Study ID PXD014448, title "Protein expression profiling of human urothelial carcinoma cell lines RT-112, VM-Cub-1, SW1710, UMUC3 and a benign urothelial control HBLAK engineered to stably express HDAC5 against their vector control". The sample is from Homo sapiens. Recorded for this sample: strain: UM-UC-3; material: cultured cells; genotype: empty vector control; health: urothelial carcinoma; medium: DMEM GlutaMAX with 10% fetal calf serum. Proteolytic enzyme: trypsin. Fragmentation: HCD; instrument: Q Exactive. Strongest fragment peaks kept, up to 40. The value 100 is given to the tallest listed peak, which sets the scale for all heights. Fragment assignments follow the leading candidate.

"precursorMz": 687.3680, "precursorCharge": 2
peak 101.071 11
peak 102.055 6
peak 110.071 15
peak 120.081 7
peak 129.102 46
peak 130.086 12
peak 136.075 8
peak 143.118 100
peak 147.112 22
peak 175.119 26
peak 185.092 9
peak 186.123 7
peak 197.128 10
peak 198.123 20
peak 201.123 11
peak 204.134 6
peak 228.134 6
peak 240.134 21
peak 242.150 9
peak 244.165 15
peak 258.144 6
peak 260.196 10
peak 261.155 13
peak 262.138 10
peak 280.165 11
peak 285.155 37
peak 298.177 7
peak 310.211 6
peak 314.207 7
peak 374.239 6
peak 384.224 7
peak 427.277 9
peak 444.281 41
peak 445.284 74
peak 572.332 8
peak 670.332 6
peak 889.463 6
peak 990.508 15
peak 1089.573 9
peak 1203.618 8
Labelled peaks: 147.11 [y1 +K], 262.14 [y2 +D], 889.46 [y7], 990.51 [y8 +T], 1089.57 [y9 +V], 1203.62 [y10 +N], 285.16 [b2 +(cam)-LN], 384.22 [b3 +V], 129.10 [y1-H2O], 130.09 [y1-NH3], 143.12 [a1], 101.07 [imm Q], 102.06 [imm E]
Ranked matches:
1. (cam)-LNVTEQEKIDK (more likely than not)